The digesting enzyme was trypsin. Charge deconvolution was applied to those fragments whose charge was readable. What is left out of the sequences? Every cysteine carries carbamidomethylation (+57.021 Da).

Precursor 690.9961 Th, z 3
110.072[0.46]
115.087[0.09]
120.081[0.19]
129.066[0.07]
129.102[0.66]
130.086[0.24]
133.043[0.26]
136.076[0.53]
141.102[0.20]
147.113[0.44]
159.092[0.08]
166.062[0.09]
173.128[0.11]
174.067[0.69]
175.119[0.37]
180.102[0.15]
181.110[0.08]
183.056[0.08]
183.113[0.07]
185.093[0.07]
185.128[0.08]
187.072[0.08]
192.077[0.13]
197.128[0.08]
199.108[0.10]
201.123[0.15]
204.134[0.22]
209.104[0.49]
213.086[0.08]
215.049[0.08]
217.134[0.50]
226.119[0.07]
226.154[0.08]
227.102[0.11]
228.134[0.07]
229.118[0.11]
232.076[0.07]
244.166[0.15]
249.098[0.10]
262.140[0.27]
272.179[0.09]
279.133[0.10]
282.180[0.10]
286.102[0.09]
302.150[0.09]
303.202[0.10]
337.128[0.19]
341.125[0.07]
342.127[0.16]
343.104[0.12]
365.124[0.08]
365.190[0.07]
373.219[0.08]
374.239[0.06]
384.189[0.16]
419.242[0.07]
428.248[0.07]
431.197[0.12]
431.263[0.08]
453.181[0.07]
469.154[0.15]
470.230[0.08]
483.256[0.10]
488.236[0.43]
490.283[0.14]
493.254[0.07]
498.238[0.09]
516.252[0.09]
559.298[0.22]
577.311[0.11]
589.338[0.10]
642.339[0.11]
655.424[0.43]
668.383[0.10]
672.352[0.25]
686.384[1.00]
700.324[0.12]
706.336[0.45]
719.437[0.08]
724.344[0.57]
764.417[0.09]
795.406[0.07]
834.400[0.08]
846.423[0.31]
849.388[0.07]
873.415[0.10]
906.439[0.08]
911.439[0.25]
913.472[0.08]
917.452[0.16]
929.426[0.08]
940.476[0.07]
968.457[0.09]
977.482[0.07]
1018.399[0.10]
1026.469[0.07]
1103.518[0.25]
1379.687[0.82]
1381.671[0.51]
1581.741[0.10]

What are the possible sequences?
AHPLASM[Oxidation]PFGEACPGTGAVGK
Estimated confidence: 0.99

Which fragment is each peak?
| m/z | ion |
|---|---|
| 110.072 | Imm-H |
| 120.081 | Imm-F |
| 129.102 | y(1)-H2O |
| 130.086 | y(1)-NH3 |
| 133.043 | Imm-C(cam) |
| 147.113 | y(1) |
| 181.110 | a(2) |
| 204.134 | y(2) |
| 209.104 | b(2) |
| 228.134 | int. GAV |
| 282.180 | int. PLA |
| 302.150 | int. PFG |
| 303.202 | y(3) |
| 374.239 | y(4) |
| 384.189 | int. PGTGA |
| 419.242 | b(4) |
| 431.197 | int. PFGE |
| 431.263 | y(5) |
| 483.256 | int. PGTGAV |
| 490.283 | b(5) |
| 516.252 | int. PLASM[Oxidation] |
| 559.298 | b(6)-H2O |
| 577.311 | b(6) |
| 589.338 | y(7) |
| 668.383 | y(8)-H2O |
| 686.384 | y(8) |
| 706.336 | b(7)-H2O |
| 724.344 | b(7) |
| 846.423 | y(9) |
| 849.388 | b(17)(2+) |
| 917.452 | y(10) |
| 940.476 | a(9) |
| 968.457 | b(9) |
| 1103.518 | y(12) |

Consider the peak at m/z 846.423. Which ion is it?
The ion at m/z 846.423 is y(9), corresponding to the last 9 residues (CPGTGAVGK), charge 1+.

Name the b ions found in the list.
b2, b4, b5, b6, b7, b9 and b17.

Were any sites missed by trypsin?
The peptide contains none.

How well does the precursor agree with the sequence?
From the calculated m/z, 690.9960, an error of +0.1 ppm follows.